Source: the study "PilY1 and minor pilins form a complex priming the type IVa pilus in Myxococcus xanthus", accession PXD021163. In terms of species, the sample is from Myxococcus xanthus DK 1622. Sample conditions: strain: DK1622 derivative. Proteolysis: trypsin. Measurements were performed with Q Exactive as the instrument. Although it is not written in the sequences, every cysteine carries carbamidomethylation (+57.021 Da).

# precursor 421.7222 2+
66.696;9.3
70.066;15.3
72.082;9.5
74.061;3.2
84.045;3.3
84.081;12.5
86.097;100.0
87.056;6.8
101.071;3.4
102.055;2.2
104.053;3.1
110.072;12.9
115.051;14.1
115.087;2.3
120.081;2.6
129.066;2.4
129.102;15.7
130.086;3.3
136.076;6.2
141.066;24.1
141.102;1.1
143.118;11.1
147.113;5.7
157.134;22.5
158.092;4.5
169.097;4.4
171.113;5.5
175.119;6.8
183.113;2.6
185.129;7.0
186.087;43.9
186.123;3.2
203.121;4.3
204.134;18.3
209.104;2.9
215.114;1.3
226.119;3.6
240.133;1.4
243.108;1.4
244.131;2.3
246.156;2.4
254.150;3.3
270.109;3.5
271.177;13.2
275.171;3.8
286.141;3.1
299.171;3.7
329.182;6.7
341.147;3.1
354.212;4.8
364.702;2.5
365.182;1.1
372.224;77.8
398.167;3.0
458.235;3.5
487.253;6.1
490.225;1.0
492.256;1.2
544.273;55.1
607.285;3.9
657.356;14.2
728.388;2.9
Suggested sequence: GGALGDPAGK
Probability: 99%
Elemental formula: C35H59N11O13
Theoretical neutral mass: 841.4294 Da
Share of listed intensity explained: 81%
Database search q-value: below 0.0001
Measured neutral mass: 841.430 Da
Stretches of unproven order: none
Fragment annotation: [(147.113, "y1"), (204.134, "y2"), (275.171, "y3"), (372.224, "y4"), (487.253, "y5"), (244.131, "y5(2+)"), (544.273, "y6"), (657.356, "y7"), (329.182, "y7(2+)"), (728.388, "y8"), (364.702, "y8(2+)"), (115.051, "b2"), (186.087, "b3"), (299.171, "b4"), (129.102, "y1-H2O"), (130.086, "y1-NH3"), (186.123, "y2-H2O"), (354.212, "y4-H2O"), (87.056, "a2"), (158.092, "a3"), (271.177, "a4"), (101.071, "int GA-CO"), (129.066, "int GA"), (141.102, "int PA-CO"), (143.118, "int LG-CO"), (157.134, "int AL-CO"), (169.097, "int PA"), (171.113, "int LG"), (185.129, "int AL"), (226.119, "int PAG"), (270.109, "int GDP"), (286.141, "int LGD"), (341.147, "int GDPA"), (70.066, "imm. P"), (84.081, "imm. K-NH3"), (86.097, "imm. L/I")]